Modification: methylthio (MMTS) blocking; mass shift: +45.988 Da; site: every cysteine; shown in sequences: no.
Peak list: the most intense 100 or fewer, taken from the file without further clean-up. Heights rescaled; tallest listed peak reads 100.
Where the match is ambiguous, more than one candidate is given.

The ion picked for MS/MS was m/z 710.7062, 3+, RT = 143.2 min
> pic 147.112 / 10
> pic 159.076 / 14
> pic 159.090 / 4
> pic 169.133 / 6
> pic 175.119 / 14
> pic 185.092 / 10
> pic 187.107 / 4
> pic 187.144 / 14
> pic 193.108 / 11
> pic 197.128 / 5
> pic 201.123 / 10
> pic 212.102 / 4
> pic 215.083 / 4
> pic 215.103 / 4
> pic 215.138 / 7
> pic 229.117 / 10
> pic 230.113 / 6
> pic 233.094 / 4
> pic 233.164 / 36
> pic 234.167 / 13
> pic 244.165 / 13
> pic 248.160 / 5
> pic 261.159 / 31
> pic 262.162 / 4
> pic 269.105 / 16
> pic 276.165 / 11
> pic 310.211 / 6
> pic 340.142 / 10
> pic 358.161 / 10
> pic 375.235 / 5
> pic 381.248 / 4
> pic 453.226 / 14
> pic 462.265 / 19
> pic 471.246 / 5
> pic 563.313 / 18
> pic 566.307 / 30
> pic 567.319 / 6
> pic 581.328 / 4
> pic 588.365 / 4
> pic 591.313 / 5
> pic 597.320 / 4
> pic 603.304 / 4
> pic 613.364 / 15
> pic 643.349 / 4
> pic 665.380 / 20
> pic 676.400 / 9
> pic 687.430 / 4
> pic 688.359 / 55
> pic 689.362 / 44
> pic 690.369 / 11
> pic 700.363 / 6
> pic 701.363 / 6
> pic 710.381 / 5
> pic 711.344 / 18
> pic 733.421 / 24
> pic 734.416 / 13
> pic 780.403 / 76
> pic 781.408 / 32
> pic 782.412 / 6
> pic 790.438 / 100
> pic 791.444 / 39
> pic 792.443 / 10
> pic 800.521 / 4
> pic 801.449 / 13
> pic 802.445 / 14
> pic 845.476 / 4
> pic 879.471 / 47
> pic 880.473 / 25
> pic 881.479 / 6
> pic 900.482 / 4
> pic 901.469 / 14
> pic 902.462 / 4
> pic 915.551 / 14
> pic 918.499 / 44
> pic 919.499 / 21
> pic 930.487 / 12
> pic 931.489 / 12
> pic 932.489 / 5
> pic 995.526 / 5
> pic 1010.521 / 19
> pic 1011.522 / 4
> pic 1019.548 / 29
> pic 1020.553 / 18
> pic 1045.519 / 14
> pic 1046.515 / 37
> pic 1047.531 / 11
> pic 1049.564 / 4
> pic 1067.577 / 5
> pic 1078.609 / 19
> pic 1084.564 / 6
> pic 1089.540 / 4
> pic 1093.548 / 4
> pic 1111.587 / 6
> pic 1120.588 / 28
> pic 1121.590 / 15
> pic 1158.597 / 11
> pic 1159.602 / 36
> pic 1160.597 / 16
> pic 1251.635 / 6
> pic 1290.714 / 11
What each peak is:
y(1): 175.12
y(2): 276.17
y(3): 375.24
y(4): 462.27
y(5): 563.31
y(6): 676.40
y(7): 733.42
y(8): 790.44
y(9): 918.50
y(10): 1019.55
y(11): 1120.59
y(12): 1251.64
y(18)++: 931.49
b(2): 269.11
b(3): 340.14
b(4): 453.23
b(5): 566.31
b(6): 665.38
b(7): 780.40
b(8): 879.47
b(9): 1010.52
y(9)-H2O: 900.48
y(9)-NH3: 901.47
b(10)-H2O: 1093.55
internal-SV: 187.11
internal-LT-CO: 187.14
internal-LT-H2O: 197.13
internal-VT: 201.12
internal-TQ-H2O: 212.10
internal-MT-H2O: 215.08
internal-VD: 215.10
internal-LT: 215.14
internal-TQ: 230.11
internal-MT: 233.09
b(7) 13C: 781.41
b(7) 13C2: 782.41
y(8) 13C: 791.44
y(8) 13C2: 792.44
b(8) 13C: 880.47
b(8) 13C2: 881.48
y(9) 13C: 919.50
b(9) 13C: 1011.52
y(10) 13C: 1020.55
y(11) 13C: 1121.59
Proposed peptide: HMALLVDVMTTQGGLTSVTR
ID confidence: 0.99
Modified residues: none
Molecular formula: C90H156N26O29S2
Monoisotopic mass: 2129.0973 Da
Precursor error: -0.2 ppm
Bond coverage: 18 of 19
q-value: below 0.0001

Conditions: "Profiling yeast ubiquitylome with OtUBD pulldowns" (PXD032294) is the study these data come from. Taxonomy: Saccharomyces cerevisiae. The sample: material: whole cell lysate, affinity pulldown eluate; medium: YPD; time: mid-exponential phase. Peptides were generated by digestion with trypsin. Run on Q Exactive.